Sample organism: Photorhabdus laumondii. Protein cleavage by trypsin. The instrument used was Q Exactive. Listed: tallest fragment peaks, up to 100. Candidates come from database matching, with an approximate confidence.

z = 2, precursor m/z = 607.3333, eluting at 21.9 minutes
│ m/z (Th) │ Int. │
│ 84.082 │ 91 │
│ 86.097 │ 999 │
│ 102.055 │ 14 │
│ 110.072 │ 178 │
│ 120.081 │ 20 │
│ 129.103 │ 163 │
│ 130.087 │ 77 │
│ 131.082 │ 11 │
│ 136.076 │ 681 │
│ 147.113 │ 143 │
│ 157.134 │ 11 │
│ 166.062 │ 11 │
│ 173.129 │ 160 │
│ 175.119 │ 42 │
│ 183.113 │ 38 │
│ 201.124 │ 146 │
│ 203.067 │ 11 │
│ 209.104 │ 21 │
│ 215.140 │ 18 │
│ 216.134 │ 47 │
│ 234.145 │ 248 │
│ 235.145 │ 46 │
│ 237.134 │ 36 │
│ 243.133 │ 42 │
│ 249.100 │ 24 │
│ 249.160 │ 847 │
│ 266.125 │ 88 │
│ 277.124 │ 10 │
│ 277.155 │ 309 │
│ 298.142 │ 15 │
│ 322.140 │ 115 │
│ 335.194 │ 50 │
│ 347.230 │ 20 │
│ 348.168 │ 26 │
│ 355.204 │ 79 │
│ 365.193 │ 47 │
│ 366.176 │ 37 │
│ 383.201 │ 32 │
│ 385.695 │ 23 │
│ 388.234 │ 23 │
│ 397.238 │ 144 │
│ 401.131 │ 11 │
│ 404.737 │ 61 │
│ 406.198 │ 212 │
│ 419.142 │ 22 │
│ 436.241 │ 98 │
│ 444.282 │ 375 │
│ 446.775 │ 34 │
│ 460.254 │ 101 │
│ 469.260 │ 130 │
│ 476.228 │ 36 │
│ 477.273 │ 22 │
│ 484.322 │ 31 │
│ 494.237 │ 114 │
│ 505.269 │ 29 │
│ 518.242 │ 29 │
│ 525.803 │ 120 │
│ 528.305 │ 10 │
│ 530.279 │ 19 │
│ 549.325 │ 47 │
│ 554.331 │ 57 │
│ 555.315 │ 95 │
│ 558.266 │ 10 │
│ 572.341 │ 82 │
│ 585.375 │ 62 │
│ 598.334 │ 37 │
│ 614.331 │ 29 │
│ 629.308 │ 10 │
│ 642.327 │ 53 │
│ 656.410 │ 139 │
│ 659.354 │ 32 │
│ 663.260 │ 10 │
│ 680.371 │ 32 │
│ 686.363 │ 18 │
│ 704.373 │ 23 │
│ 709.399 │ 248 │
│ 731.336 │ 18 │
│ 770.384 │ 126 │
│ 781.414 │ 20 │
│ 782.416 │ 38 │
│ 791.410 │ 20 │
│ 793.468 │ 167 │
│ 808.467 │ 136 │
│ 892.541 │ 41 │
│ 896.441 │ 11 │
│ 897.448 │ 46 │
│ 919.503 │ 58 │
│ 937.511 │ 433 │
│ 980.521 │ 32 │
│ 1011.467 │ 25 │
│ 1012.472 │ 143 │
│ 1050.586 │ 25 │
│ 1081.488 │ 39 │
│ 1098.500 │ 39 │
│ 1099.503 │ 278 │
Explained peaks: {"y1 +K": 147.113, "y2 +S": 234.145, "y3 +L": 347.230, "y4 +P": 444.282, "y5 +Q": 572.341, "y6 +H": 709.399, "y6^2+": 355.204, "y7 +V": 808.467, "y7^2+": 404.737, "y8 +E": 937.511, "y8^2+": 469.260, "y9 +I": 1050.586, "y9^2+": 525.803, "b2 +YI": 277.155, "b3 +E": 406.198, "b4 +V": 505.269, "b5 +H": 642.327, "b6 +Q": 770.384, "b6^2+": 385.695, "b8 +PL": 980.521, "y1-H2O": 129.103, "y1-NH3": 130.087, "y2-H2O": 216.134, "y5-H2O": 554.331, "y5-NH3": 555.315, "y8-H2O": 919.503, "y8-H2O^2+": 460.254, "a2": 249.160, "a4": 477.273, "a5": 614.331, "prec-H2O^2+": 598.334, "internal-IE-CO": 215.140, "internal-VH": 237.134, "internal-IE": 243.133, "internal-HQ": 266.125, "internal-EVH-H2O": 348.168, "internal-VHQ": 365.193, "internal-EVH": 366.176, "internal-EVHQ": 494.237, "Imm-K-NH3": 84.082, "Imm-L/I": 86.097, "Imm-E": 102.055, "Imm-H": 110.072, "Imm-Y": 136.076, "y2 isotope": 235.145}
Potential peptides:
1. YIEVHQPLSK - 99%
Intensity explained: 74% | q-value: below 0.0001 | Protein: L,D-transpeptidase family protein (GPY51_02030, A0A6L9JJ67) | Position in protein: 248-257 | Protein's organism: Photorhabdus laumondii | Neutral mass: 1212.652 Da | Residues the ladder does not order: none
Further peaks fit a co-eluting peptide: ISDDTMITTSK (2+), giving b2 201.124, y3 335.194, y4 436.241, y5 549.325, b6 663.260, y6 680.371, y7 781.414, y8 896.441, y9 1011.467, y10 1098.500